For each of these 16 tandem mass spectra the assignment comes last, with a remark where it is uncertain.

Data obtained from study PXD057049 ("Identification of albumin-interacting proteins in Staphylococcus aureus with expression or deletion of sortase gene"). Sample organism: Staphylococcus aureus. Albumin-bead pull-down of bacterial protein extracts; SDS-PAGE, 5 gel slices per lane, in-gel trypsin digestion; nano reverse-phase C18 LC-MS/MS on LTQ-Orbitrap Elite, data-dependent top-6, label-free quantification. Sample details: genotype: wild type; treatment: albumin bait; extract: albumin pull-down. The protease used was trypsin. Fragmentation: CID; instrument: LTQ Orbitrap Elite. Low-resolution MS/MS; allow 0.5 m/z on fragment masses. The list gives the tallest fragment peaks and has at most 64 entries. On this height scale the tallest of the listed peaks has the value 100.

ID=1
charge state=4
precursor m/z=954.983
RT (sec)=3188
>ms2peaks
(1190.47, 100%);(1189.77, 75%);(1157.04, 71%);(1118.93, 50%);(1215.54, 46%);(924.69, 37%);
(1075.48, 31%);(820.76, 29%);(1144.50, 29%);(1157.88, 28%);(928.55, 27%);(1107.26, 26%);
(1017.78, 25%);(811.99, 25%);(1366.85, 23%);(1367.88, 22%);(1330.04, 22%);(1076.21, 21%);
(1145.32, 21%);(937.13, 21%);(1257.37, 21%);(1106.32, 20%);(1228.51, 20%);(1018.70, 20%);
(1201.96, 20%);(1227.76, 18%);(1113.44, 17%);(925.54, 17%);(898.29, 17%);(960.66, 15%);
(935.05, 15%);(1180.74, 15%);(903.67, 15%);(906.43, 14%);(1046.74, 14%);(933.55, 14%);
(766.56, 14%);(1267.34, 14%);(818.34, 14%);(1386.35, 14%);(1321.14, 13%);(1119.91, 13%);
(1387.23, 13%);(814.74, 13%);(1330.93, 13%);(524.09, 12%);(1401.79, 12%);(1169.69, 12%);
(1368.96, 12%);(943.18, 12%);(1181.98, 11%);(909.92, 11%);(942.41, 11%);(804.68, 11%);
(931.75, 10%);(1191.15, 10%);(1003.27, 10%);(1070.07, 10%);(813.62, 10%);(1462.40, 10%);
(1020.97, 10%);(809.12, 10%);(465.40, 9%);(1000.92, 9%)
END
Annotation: 813.62 (y7); 960.66 (y8); 1017.78 (y9); 1180.74 (y10); 1366.85 (y12); 804.68 (y14++); 1201.96 (y20++); 1330.04 (y22++); 1386.35 (y23++); 924.69 (y23+++); 1075.48 (y27+++); 1157.04 (y29+++); 1189.77 (y30+++); 465.40 (b4); 524.09 (b9++); 903.67 (b15++); 1169.69 (b19++); 933.55 (b8 or y16-H2O++); 942.41 (y16++ or y8-H2O); 1144.50 (y19++ or b29+++); 1018.70 (y9 isotope); 1367.88 (y12 isotope)
Sequences that fit:
#1 HLVDEPQNLIKQN(deam)C(cam)DQFEKLGEYGFQNALIVR: 40%
#2 HLVDEPQNLIKQNC(cam)DQ(deam)FEKLGEYGFQNALIVR: 30%
#3 HLVDEPQNLIKQ(deam)NC(cam)DQFEKLGEYGFQNALIVR: 20%
The fragments leave the site open.

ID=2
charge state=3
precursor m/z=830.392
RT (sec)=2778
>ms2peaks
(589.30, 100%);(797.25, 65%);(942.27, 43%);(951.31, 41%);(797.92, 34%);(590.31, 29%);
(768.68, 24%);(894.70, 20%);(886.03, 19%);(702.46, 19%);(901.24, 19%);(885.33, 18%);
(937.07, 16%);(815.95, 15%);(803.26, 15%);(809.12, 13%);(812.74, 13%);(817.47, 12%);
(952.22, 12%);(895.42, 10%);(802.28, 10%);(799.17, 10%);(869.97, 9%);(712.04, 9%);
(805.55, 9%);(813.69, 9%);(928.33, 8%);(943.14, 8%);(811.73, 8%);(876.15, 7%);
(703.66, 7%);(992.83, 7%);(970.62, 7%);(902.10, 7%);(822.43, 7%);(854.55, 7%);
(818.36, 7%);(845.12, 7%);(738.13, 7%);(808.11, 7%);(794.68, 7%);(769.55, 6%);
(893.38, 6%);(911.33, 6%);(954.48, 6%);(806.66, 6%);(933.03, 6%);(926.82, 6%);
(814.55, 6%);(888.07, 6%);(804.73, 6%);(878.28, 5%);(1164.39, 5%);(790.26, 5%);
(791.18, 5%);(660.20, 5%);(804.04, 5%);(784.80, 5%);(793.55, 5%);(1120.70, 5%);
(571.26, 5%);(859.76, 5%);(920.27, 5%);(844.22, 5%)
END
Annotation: 589.30 (y5); 702.46 (y6); 803.26 (y7); 954.48 (y8); 893.38 (y15++); 712.04 (b12++); 768.68 (b13++); 894.70 (b15++); 951.31 (b16++); 571.26 (y5-H2O); 942.27 (b16-H2O++ or b16-NH3++); 590.31 (y5 isotope); 703.66 (y6 isotope)
Sequences that fit:
#1 AFDEKLFTFHADIC(triox)TLPDTEK: 40%

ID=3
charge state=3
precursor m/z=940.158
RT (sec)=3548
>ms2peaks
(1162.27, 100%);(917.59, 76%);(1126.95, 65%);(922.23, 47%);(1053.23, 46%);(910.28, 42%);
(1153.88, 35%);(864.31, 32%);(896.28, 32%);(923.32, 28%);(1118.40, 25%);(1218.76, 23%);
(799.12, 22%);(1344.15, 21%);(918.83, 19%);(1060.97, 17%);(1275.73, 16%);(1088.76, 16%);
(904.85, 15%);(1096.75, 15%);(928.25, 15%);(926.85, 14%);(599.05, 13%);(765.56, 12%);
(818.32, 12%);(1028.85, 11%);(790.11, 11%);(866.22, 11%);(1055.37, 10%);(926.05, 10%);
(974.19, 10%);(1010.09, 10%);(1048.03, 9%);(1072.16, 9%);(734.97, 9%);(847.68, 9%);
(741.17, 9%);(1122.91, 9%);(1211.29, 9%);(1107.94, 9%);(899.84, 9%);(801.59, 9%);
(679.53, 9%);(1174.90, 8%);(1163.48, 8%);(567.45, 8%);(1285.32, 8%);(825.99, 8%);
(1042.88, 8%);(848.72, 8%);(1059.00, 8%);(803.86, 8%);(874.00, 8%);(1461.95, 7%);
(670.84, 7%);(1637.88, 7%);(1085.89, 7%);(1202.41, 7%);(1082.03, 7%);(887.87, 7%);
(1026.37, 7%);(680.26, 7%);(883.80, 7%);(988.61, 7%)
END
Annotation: 679.53 (y11++); 864.31 (y14++); 1053.23 (y17++); 1126.95 (y18++); 1162.27 (y19++); 1218.76 (y20++); 883.80 (y22+++); 567.45 (b6); 801.59 (b8); 1461.95 (b13); 1055.37 (b18++); 1344.15 (b23++); 896.28 (b23+++); 1285.32 (b22-H2O++)
Sequences that fit:
#1 GLVLIAFSQYLQQC(cam)PFDEHVKLVN: 90%
Mods: carbamidomethylation on C14
Monoisotopic mass: 2817.4524 Da
Residues the ladder does not order: G1-L2, V3-L4, Q9-Y10, L11-Q13, C14-E18, H19-V23

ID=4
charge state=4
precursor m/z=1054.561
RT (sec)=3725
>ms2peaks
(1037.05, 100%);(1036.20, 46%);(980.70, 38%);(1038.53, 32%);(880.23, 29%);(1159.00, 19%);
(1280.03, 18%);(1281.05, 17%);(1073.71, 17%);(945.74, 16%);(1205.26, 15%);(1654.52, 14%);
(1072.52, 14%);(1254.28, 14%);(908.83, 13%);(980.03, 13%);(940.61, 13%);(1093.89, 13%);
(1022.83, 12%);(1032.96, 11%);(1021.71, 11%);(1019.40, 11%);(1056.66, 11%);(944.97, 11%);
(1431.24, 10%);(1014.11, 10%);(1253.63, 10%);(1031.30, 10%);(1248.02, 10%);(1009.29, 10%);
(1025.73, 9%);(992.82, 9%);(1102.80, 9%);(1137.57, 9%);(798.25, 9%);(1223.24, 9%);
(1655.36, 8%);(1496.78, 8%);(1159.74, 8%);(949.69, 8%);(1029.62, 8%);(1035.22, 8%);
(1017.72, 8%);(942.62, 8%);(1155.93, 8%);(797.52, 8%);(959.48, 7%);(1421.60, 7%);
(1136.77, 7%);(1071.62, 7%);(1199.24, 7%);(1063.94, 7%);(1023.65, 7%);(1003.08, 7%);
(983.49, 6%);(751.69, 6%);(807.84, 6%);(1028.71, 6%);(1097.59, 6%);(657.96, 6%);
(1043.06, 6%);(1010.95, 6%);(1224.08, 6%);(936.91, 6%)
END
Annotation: 1025.73 (y9); 880.23 (y16++); 980.03 (y18++); 1037.05 (y19++); 1159.00 (y21++); 1223.24 (y22++); 1280.03 (y23++); 1253.63 (y34+++); 949.69 (b17++); 1071.62 (b19++)
Sequences that fit:
#1 TKIIFM(ox)GTPDFSTTVLEMLIAEHDVIAVVTQPDRPVGR with an M+2 precursor: 80%

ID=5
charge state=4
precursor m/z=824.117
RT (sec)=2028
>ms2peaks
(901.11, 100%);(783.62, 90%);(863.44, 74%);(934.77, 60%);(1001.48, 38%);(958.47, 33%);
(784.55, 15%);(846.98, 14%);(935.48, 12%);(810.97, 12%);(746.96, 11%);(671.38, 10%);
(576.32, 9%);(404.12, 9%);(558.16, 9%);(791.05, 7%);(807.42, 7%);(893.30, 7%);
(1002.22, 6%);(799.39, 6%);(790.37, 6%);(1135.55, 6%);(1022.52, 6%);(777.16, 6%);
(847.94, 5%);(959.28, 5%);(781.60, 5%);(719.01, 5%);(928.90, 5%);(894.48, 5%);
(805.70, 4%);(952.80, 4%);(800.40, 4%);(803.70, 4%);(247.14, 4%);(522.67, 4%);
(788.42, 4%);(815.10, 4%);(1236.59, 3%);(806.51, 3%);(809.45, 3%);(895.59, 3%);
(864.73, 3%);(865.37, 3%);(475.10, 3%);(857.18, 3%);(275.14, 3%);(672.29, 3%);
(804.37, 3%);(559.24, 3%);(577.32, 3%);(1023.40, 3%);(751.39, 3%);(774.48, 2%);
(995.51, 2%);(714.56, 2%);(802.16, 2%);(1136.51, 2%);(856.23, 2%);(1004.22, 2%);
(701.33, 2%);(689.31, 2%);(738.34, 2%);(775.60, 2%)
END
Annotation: none
Sequences that fit: no reliable match

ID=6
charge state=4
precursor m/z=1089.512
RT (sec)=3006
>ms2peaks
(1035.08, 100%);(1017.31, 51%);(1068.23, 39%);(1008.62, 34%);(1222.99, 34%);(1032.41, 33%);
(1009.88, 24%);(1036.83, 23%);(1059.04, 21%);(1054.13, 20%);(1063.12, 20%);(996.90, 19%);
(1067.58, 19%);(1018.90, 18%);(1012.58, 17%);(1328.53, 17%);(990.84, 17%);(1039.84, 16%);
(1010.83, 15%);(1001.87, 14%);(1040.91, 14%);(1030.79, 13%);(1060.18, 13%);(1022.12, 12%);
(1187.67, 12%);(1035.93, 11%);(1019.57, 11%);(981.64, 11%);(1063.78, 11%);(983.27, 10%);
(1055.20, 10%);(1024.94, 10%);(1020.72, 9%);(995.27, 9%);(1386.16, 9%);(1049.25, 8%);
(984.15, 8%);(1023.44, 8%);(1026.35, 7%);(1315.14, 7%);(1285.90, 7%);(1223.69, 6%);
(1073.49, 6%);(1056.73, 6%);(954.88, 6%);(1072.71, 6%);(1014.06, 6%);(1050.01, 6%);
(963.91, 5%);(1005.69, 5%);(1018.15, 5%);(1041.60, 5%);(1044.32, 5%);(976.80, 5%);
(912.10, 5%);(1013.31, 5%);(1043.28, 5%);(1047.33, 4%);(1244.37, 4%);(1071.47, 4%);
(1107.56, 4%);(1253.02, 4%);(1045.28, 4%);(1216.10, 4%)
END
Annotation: none
Sequences that fit: unidentified

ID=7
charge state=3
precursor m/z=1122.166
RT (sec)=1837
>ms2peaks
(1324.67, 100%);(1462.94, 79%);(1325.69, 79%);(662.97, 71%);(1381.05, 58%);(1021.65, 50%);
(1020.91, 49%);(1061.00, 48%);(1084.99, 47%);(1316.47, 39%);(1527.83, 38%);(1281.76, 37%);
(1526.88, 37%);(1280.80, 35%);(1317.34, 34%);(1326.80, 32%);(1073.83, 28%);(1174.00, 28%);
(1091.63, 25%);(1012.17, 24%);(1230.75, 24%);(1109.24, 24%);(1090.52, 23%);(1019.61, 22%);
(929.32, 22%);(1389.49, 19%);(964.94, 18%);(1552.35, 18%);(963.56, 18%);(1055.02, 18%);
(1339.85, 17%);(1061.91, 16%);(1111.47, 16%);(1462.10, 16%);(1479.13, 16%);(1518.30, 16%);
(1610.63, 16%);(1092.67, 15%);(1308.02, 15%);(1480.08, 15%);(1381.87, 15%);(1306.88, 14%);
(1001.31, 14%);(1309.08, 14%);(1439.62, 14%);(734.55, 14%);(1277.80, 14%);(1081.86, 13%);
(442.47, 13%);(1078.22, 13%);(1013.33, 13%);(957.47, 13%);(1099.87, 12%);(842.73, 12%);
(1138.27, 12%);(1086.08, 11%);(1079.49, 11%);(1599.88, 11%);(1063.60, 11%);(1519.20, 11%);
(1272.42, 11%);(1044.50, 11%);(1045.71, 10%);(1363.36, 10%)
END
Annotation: 1090.52 (y9); 1324.67 (y11); 662.97 (y11++); 1439.62 (y12); 957.47 (y16++); 1044.50 (y17++); 1109.24 (y18++); 1280.80 (y21++); 1316.47 (y22++); 1381.05 (y23++); 1462.10 (y24++); 1526.88 (y25++); 442.47 (b4); 734.55 (b6); 1277.80 (b11); 963.56 (b16++); 1020.91 (b17++); 1138.27 (b19++); 1479.13 (b25++); 1552.35 (b26++); 1073.83 (b27+++); 1019.61 (b9 or y8); 1325.69 (y11 isotope)
Sequences that fit:
#1 LAKEYEATLEEC(pam)C(cam)AKDDPHAC(cam)YSTVFDK: 90%
Mods: propionamide on C12, carbamidomethylation on C13 and carbamidomethylation on C21
Monoisotopic mass: 3363.4734 Da
Residues the ladder does not order: L1-K3, T8-E10, C13-D16, P18-H19, A20-V25

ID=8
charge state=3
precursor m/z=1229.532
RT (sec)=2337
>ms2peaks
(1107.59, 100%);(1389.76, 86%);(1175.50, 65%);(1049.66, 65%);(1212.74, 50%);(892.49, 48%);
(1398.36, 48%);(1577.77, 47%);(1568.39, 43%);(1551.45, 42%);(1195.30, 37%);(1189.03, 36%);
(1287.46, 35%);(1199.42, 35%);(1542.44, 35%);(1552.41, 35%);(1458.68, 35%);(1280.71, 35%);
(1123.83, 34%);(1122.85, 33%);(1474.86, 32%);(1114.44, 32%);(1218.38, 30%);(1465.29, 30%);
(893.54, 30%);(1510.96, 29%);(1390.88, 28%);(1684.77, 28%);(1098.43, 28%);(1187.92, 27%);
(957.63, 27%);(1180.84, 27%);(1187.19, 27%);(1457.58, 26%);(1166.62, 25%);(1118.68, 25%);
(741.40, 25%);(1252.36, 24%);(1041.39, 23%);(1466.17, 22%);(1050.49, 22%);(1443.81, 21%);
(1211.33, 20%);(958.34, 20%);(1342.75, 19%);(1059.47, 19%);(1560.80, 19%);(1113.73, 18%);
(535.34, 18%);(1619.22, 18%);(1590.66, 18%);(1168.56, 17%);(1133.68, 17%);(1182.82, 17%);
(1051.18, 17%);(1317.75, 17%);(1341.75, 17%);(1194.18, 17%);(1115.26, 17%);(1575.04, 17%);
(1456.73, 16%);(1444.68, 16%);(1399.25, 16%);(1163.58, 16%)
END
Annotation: none
Sequences that fit: no reliable match

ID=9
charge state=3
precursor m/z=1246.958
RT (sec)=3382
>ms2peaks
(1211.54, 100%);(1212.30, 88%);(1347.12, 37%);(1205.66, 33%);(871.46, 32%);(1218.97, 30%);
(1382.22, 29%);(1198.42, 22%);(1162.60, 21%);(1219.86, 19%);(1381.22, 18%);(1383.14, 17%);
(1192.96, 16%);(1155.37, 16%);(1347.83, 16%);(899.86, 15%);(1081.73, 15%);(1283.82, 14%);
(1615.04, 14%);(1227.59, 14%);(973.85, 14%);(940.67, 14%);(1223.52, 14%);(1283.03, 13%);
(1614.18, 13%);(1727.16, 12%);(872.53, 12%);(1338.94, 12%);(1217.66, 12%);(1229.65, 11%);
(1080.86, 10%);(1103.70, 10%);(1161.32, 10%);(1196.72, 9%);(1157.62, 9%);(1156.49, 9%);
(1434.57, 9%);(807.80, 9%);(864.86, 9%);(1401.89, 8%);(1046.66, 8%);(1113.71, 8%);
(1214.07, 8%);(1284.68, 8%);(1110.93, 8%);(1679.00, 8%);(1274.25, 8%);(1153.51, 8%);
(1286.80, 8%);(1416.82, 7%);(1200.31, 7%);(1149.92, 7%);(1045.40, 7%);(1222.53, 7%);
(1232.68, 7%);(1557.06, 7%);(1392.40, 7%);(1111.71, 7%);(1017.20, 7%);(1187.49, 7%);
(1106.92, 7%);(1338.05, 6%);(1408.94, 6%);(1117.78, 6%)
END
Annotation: none
Sequences that fit: no peptide assigned

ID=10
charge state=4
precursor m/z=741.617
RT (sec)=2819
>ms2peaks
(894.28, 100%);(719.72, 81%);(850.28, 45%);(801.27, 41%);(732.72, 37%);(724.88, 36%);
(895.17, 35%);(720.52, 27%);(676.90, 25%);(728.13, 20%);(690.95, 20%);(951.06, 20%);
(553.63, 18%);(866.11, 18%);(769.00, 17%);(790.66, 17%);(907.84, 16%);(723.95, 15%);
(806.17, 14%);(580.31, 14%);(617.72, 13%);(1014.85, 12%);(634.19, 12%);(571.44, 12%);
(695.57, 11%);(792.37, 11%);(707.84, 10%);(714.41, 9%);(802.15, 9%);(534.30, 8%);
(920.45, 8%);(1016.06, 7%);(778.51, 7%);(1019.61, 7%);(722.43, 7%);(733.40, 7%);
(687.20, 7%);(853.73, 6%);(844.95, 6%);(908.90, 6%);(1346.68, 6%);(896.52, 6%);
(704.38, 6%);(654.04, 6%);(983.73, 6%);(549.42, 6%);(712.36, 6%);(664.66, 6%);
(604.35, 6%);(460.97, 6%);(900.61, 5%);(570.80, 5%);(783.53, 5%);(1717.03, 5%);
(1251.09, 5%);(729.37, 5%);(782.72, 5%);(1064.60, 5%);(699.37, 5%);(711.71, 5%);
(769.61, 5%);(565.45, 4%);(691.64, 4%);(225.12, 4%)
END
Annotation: none
Sequences that fit: unknown

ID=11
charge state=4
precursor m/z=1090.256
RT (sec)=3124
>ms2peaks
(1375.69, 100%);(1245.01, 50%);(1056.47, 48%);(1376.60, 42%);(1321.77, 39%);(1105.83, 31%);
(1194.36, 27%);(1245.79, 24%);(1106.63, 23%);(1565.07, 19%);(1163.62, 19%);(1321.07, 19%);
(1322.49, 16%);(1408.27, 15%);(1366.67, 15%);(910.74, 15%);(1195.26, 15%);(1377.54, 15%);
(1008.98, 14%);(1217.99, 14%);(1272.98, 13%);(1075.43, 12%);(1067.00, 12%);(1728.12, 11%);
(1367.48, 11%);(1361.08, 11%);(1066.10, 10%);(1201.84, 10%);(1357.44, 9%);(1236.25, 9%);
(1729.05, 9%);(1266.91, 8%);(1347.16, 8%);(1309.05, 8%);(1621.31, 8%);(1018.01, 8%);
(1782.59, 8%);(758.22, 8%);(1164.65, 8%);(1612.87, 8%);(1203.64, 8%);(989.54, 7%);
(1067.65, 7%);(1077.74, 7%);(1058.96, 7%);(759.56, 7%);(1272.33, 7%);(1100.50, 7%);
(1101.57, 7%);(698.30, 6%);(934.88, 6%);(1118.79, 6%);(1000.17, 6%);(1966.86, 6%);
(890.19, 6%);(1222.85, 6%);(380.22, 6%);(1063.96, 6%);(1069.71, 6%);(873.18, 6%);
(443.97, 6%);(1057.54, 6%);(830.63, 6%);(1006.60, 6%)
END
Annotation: 443.97 (y8++); 1201.84 (y11); 890.19 (y15++); 1105.83 (y19++); 1245.01 (y21++); 1309.05 (y22++); 910.74 (y23+++); 1321.07 (y33+++); 1375.69 (y34+++); 380.22 (b3-H2O); 1100.50 (b9-H2O); 1203.64 (a10); 1075.43 (b17++ or y27-NH3+++); 1728.12 (b28-H2O++ or b28-NH3++)
Sequences that fit:
#1 HPYFYAPELLYYANKYN(deam)GVFQEC(cam)C(cam)QAEDKGAC(cam)LLPK: 55%
#2 HPYFYAPELLYYAN(deam)KYNGVFQEC(cam)C(cam)QAEDKGAC(cam)LLPK: 15%
#3 HPYFYAPELLYYANKYNGVFQEC(cam)C(cam)Q(deam)AEDKGAC(cam)LLPK: 5%
#4 HPYFYAPELLYYANKYNGVFQ(deam)EC(cam)C(cam)QAEDKGAC(cam)LLPK: 5%
The fragments leave the site open.

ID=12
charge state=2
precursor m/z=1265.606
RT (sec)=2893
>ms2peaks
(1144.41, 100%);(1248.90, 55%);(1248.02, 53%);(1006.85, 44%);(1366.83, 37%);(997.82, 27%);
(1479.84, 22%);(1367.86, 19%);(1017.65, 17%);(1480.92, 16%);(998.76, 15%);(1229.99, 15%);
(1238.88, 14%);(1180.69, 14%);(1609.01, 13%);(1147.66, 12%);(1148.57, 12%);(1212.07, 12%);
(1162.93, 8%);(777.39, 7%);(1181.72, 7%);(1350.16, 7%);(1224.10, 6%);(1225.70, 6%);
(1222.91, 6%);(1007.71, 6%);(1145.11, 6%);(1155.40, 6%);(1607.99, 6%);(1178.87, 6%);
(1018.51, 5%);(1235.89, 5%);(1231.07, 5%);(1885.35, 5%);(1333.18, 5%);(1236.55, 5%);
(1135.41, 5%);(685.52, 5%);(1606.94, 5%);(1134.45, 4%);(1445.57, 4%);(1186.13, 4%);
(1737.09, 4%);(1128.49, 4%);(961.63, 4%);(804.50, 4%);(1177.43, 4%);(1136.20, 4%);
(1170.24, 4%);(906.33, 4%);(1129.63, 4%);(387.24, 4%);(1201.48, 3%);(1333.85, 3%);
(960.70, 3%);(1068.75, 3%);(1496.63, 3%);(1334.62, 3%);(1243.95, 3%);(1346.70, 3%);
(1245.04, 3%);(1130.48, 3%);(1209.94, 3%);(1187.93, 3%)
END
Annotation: 685.52 (y6); 960.70 (y8); 1017.65 (y9); 1180.69 (y10); 1366.83 (y12); 1479.84 (y13); 1607.99 (y14); 804.50 (y14++); 1737.09 (y15); 1006.85 (y17++); 1144.41 (y19++); 997.82 (y17-H2O++); 906.33 (b7-NH3); 1147.66 (b9-NH3); 1496.63 (b12-NH3); 1018.51 (y9 isotope); 1181.72 (y10 isotope); 1367.86 (y12 isotope); 1480.92 (y13 isotope)
Sequences that fit:
#1 QN(deam)C(cam)DQFEKLGEYGFQNALIVR: 60%
#2 QNC(cam)DQ(deam)FEKLGEYGFQNALIVR: 35%
The fragments leave the site open.

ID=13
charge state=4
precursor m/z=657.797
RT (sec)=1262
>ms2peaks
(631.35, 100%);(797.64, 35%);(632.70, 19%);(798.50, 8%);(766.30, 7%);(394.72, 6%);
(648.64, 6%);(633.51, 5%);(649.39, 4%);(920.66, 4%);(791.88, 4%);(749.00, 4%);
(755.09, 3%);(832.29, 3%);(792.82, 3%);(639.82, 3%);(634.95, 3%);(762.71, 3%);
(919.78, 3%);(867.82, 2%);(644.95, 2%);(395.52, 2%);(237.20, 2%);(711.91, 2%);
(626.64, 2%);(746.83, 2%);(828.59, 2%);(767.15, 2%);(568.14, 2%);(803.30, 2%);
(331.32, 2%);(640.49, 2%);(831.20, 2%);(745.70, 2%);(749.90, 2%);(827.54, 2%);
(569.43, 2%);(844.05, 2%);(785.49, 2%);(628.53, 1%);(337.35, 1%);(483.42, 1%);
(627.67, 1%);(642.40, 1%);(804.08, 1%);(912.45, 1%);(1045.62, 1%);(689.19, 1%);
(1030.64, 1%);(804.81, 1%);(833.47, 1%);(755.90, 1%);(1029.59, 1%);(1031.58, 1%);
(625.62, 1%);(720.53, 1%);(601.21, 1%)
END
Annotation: none
Sequences that fit: unassigned

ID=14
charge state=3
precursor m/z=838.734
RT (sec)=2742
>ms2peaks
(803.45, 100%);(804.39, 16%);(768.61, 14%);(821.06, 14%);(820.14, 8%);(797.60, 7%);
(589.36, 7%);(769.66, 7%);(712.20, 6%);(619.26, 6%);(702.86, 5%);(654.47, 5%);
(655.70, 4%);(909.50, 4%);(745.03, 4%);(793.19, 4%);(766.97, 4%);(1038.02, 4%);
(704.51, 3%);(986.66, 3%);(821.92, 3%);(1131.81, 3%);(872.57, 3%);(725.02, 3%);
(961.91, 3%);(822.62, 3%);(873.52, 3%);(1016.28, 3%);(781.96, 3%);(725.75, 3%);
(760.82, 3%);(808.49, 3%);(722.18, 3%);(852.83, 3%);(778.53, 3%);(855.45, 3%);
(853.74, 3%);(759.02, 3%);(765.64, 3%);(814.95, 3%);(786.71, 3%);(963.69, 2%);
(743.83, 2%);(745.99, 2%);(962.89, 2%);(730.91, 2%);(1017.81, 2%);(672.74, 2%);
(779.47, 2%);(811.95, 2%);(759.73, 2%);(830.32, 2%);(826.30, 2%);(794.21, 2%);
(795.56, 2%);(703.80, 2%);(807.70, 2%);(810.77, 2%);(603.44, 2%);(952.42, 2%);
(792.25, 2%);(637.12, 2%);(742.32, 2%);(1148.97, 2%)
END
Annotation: none
Sequences that fit: unidentified

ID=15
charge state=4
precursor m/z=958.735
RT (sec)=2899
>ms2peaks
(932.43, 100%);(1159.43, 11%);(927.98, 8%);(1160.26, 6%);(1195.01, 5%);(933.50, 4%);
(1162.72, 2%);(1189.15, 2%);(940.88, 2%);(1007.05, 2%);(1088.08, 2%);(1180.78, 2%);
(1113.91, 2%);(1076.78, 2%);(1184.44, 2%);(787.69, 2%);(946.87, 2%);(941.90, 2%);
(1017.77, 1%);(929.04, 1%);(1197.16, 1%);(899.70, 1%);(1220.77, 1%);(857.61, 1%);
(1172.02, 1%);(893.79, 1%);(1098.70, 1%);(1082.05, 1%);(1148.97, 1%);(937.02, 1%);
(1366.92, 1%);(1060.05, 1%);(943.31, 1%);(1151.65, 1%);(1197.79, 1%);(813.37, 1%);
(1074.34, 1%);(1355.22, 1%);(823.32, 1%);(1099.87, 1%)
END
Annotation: none
Sequences that fit: not identified

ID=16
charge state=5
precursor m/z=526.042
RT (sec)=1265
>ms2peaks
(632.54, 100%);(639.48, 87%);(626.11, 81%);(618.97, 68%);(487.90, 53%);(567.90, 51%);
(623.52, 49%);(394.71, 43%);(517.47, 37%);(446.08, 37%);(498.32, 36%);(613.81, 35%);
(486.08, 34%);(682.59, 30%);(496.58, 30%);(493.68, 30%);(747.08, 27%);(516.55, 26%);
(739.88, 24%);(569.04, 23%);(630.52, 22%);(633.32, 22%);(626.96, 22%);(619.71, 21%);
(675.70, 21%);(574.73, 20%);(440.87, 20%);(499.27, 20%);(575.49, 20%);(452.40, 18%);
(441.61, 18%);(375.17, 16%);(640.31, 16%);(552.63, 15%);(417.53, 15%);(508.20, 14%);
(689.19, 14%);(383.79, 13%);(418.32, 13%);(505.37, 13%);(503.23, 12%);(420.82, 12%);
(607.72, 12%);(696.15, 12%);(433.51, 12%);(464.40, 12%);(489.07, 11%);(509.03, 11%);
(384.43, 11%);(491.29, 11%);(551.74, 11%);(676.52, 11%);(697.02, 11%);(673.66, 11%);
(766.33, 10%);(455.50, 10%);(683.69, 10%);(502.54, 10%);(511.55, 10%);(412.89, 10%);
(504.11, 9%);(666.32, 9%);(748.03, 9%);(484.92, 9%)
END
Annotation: none
Sequences that fit: no peptide assigned